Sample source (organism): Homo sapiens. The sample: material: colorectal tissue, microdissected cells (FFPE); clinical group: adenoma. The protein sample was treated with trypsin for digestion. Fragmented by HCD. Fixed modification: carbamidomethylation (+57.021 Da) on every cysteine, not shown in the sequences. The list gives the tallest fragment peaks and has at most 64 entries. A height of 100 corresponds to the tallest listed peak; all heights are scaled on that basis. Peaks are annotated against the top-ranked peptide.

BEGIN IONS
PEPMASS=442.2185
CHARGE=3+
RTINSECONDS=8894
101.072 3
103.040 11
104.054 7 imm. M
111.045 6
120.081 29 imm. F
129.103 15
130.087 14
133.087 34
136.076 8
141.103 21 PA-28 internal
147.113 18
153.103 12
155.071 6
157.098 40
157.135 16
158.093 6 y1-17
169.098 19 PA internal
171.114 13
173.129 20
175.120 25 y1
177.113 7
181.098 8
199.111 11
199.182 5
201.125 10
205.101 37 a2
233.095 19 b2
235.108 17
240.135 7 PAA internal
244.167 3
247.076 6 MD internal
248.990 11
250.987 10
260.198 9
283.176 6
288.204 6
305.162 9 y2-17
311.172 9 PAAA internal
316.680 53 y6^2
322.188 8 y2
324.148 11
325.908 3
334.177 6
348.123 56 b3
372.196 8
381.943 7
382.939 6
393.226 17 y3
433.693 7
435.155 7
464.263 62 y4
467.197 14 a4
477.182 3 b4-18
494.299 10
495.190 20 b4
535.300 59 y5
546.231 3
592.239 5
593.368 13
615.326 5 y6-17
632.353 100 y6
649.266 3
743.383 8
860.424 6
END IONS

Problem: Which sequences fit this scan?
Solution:
* TMDFPTPAAAFR 0.99

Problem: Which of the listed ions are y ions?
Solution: y1, y2, y3, y4, y5 and y6.

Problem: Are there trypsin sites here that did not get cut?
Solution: No site was missed.

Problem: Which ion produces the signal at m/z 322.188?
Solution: m/z 322.188: y2, the last 2 residues (FR), charge 1+.